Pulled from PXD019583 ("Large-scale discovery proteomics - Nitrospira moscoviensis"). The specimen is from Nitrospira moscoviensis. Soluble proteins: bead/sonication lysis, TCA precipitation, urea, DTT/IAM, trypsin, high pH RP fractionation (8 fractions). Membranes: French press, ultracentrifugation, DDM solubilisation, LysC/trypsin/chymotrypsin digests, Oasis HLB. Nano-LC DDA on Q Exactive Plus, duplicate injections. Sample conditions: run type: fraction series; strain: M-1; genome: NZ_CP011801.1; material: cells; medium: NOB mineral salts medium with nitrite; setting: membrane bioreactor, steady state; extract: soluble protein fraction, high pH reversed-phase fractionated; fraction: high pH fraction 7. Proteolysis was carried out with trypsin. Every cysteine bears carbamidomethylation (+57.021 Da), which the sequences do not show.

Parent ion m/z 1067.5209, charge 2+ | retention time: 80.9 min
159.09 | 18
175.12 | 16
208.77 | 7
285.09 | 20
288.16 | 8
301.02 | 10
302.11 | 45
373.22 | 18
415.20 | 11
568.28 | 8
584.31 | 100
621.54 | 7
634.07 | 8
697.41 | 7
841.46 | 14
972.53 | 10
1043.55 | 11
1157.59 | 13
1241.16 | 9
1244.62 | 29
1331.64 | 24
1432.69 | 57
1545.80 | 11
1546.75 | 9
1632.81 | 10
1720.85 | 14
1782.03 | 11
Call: WDISSITSSNTTGSIPNPTR, 99%
Mass error: -3.1 ppm
Share of listed intensity explained: 78%
From protein: Fibronectin type-III domain-containing protein (NITMOv2_3374, A0A0K2GFN6)
Protein positions: 266-285
Taxon: Nitrospira moscoviensis
Stretches of unproven order: W1-D2, G13-S14, P16-N17, P18-T19
Fragment annotation: {"175.12": "y1", "373.22": "y3", "584.31": "y5", "697.41": "y6", "841.46": "y8", "1043.55": "y10", "1157.59": "y11", "1244.62": "y12", "1331.64": "y13", "1432.69": "y14", "1545.80": "y15", "1632.81": "y16", "302.11": "b2", "415.20": "b3", "288.16": "int(ISS)", "159.09": "imm W"}